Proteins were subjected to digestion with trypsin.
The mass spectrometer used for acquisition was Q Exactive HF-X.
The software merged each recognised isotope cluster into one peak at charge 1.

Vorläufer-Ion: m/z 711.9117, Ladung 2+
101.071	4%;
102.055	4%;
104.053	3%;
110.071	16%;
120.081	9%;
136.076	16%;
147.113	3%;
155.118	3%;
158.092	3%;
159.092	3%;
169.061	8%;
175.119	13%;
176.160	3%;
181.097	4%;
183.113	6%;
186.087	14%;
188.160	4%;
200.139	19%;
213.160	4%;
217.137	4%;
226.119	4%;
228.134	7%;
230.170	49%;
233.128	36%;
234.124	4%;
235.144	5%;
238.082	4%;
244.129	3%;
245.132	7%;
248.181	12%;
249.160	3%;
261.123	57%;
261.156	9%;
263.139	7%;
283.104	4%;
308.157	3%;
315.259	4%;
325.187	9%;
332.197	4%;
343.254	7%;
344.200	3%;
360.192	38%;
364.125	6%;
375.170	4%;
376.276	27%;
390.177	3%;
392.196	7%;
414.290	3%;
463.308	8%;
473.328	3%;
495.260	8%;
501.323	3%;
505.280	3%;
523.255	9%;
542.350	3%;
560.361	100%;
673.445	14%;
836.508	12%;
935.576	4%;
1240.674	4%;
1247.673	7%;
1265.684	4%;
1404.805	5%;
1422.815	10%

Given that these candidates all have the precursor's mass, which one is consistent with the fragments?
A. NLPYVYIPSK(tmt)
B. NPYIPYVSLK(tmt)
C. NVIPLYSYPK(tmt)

Answer: A
b and y ion matches: 8 for A, 3 for B and 2 for C.

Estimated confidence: 99%
Ions assigned: 136.076 imm. Y; 200.139 a2; 228.134 b2; 230.170 whole tag; 308.157 b3-NH3; 325.187 b3; 360.192 internal-PYV; 376.276 y1; 463.308 y2; 523.255 internal-PYVY; 542.350 y3-H2O; 560.361 y3; 673.445 y4; 836.508 y5; 935.576 y6; 1422.815 precursor